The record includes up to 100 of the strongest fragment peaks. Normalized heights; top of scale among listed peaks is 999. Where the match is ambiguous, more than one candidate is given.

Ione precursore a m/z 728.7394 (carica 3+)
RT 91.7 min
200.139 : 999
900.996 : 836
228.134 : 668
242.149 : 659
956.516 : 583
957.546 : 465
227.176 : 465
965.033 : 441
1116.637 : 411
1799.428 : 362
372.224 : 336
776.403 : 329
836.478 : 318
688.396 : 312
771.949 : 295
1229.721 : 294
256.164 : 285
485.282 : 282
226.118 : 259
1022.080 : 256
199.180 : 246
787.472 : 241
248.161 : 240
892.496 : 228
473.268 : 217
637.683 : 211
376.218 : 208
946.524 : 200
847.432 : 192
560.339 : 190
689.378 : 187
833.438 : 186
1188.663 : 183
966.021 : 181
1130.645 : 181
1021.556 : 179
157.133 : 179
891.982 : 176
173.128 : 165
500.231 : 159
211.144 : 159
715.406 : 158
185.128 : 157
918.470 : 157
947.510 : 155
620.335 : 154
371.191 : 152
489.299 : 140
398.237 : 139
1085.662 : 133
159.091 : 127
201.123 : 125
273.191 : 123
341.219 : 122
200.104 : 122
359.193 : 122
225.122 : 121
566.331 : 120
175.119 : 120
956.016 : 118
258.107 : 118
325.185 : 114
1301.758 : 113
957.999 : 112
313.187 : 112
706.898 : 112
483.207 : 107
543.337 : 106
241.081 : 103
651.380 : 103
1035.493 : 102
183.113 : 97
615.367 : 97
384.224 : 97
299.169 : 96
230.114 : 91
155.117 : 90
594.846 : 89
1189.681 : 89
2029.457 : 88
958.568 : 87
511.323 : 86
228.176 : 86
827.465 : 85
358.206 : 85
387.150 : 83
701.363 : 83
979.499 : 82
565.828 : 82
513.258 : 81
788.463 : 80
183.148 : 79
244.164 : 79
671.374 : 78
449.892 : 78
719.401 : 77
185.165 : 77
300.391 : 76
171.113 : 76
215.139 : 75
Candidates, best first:
1) AALQEELQLCKGLVQALQTK [99%]
PTMs: none
Mass error: -0.9 ppm
Matched intensity: 37%
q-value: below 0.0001
Source protein: Fatty acid synthase (FASN, P49327)
Protein positions: 1132-1151
Organism: Homo sapiens
Measured neutral mass: 2183.196 Da
Order taken from the database: K11-L13, T19-K20
Peak labels:
* 900.996 = y16²⁺
* 956.516 = y17-NH3²⁺
* 965.033 = y17²⁺
* 836.478 = y15²⁺
* 688.396 = y6
* 771.949 = y14²⁺
* 256.164 = b3
* 787.472 = y7
* 248.161 = y2
* 892.496 = y16-NH3²⁺
* 376.218 = y3
* 560.339 = y5
* 1188.663 = y11
* 1021.556 = y18²⁺
* 891.982 = y16-H2O²⁺
* 500.231 = int(LQEE)
* 715.406 = y13²⁺
* 371.191 = int(LQE)
* 489.299 = y4
* 1085.662 = y10
* 359.193 = y3-NH3
* 956.016 = y17-H2O²⁺
* 1301.758 = y12
* 313.187 = int(ALQ)
* 706.898 = y13-NH3²⁺
* 543.337 = y10²⁺
* 651.380 = y12²⁺
* 384.224 = b4
* 299.169 = int(VQA)
* 594.846 = y11²⁺
* 827.465 = y15-H2O²⁺
* 358.206 = y3-H2O
* 387.150 = int(QEE)
* 979.499 = b9-NH3
* 513.258 = b5
* 671.374 = y6-NH3
Another precursor seems to contribute: NIIGLLNVFTPQK (2+), giving b2 228.134, b3 341.219, y3 372.224, b4 398.237, y4 473.268, b5 511.323, y5 620.335, y6 719.401, y10 1116.637, y11 1229.721

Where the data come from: Sample origin: Homo sapiens. Recorded for this sample: strain: HEK293; material: cell lysate; extract: GFP-Trap affinity pull-down. The peptides result from digestion with trypsin. Spectra were recorded on Q Exactive HF-X using HCD fragmentation.